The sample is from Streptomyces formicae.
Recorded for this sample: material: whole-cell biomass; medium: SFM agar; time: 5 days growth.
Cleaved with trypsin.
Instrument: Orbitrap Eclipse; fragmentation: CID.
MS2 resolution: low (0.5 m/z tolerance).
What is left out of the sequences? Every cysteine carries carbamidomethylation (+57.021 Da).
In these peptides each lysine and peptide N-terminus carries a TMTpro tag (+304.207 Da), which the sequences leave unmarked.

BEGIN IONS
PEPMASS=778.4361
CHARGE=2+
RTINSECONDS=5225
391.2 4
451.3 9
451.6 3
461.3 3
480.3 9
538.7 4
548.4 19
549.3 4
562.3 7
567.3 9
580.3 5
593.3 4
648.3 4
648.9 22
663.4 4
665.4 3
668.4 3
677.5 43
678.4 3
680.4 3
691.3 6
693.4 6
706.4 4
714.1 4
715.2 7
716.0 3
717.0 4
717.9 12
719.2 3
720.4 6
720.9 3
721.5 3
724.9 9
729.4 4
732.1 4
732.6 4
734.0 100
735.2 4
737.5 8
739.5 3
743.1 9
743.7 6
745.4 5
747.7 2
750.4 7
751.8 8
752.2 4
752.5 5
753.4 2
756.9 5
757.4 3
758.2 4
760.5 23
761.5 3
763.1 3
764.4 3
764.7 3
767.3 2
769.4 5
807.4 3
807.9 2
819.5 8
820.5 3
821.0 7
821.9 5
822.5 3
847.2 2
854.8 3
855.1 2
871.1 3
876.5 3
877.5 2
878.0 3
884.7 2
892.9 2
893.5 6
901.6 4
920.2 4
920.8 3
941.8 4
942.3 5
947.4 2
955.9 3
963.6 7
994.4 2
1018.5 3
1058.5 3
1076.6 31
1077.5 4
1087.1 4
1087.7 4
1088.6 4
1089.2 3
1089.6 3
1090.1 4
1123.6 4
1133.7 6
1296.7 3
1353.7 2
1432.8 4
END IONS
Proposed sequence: GVTGSLGSIGYGLA
Assignment confidence: 90%
Could also be: none
Modified residues: only the fixed ones | Precursor mass error: -0.1 ppm | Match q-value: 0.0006 | From protein: ATP synthase subunit c (atpE, A0A291QG89) | Organism: Streptomyces formicae | Peptide ends: one end was not made by the enzyme | Order not fixed by the main ion series: G1-V2, G4-S5, L13-A14
Fragment assignments: b9 at 1076.6 | y5 at 480.3 | b6 at 819.5 | y8 at 737.5 | b8 at 963.6 | b3 at 562.3 | b10 at 1133.7 | b5 at 706.4 | y6 at 593.3 | b2 at 461.3 | b7 at 876.5 | y7 at 680.4 | b11 at 1296.7 | b6 13C at 820.5 | b9-H2O at 1058.5 | b12 at 1353.7